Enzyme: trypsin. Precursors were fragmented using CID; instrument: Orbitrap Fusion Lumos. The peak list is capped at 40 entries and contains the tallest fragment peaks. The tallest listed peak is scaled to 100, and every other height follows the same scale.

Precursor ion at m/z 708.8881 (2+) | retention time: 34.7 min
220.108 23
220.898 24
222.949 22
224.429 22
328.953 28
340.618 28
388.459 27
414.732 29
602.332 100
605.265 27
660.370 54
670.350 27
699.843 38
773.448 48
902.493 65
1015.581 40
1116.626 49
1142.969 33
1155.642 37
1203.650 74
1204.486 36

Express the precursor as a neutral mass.
From (m/z − 1.00728) × 2 we get 1415.762 Da.

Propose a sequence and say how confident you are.
NVSTIEIEIRKD, 99%

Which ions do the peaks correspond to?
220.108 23 unassigned
220.898 24 unassigned
222.949 22 unassigned
224.429 22 unassigned
328.953 28 unassigned
340.618 28 unassigned
388.459 27 unassigned
414.732 29 unassigned
602.332 100 y10 2+
605.265 27 unassigned
660.370 54 y5
670.350 27 unassigned
699.843 38 unassigned
773.448 48 y6
902.493 65 y7
1015.581 40 y8
1116.626 49 y9
1142.969 33 unassigned
1155.642 37 b10
1203.650 74 y10
1204.486 36 unassigned